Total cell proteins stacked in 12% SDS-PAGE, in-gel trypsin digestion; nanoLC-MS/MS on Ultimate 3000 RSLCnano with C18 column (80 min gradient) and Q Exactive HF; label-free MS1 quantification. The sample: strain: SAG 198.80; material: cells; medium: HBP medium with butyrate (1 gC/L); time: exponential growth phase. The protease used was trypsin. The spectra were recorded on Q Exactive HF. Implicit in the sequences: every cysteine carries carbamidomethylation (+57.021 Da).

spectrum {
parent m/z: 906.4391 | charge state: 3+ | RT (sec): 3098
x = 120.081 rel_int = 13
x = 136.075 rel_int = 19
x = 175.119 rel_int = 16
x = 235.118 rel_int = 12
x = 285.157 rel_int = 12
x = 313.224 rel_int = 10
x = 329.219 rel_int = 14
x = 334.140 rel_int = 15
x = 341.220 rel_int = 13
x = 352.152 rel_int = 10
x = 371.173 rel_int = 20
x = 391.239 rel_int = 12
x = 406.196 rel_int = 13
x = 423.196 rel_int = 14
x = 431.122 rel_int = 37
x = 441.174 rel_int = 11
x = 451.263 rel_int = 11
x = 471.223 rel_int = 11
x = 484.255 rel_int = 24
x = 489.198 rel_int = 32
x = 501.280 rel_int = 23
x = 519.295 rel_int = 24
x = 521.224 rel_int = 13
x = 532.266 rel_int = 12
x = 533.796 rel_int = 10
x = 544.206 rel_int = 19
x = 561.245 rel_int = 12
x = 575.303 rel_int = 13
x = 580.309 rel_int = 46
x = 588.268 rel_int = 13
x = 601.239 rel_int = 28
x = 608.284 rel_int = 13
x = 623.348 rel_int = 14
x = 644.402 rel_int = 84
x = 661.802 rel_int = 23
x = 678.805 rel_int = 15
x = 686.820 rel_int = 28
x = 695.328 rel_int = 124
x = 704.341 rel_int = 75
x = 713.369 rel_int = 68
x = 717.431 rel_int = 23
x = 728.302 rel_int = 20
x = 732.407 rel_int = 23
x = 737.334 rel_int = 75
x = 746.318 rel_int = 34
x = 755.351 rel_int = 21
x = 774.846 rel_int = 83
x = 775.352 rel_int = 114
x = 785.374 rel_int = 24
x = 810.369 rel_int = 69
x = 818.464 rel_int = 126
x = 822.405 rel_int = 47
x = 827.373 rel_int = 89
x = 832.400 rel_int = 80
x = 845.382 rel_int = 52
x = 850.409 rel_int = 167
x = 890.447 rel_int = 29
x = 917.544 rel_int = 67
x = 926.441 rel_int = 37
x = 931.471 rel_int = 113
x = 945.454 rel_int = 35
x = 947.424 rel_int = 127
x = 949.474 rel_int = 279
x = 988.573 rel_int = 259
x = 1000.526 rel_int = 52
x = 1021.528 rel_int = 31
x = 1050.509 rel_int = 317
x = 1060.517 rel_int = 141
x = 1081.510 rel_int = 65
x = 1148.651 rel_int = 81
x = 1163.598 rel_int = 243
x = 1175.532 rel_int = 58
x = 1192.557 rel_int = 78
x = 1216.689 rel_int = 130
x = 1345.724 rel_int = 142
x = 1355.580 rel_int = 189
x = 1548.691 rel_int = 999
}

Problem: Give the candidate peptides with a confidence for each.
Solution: HPLMEELVNENTFITEDSVQLMK
Confidence: 0.99
Also possible: nothing close

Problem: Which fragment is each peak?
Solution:
mz,ion
1050.51,y9
949.47,b8
1163.60,y10
850.41,b7
695.33,b12-H2O^2
931.47,b8-H2O
832.40,b7-H2O
1192.56,b10
704.34,b12^2
737.33,b6
1175.53,b10-NH3
519.30,y4
588.27,b10-NH3^2
341.22,internal VQL
608.28,b5
120.08,imm(F)
391.24,y3
532.27,b9^2
235.12,b2
471.22,internal PLME

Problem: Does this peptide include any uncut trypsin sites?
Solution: No, none.